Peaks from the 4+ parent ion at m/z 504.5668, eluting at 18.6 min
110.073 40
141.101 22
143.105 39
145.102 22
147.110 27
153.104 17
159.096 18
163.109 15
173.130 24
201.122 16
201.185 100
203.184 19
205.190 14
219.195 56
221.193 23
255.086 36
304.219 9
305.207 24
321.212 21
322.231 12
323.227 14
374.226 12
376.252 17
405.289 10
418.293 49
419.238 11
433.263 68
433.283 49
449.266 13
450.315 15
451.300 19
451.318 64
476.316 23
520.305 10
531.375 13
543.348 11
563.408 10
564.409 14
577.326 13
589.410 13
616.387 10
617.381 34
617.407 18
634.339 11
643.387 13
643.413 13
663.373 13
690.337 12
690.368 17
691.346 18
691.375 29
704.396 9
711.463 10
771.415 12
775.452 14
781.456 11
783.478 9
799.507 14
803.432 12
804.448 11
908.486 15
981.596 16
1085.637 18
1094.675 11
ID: [iTRAQ8plex]-QALISLSDK[iTRAQ8plex]K[iTRAQ8plex] (confidence 65%)
Measured neutral mass: 2014.238 Da
Peak identities:
433.263	b1
451.318	y1
476.316	a2
543.348	y4 2+
617.381	b3
643.413	y6 2+
783.478	y9-NH3 2+
799.507	b5-H2O

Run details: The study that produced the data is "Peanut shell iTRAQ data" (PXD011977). The sample analysed here came from Arachis hypogaea. Experimental condition: run type: fraction series; material: shell; extract: high-pH reversed-phase peptide fraction; itraq channels: mixed treatment conditions. Peptides were produced with trypsin as the protease. Tandem mass spectra were obtained on TripleTOF 5600.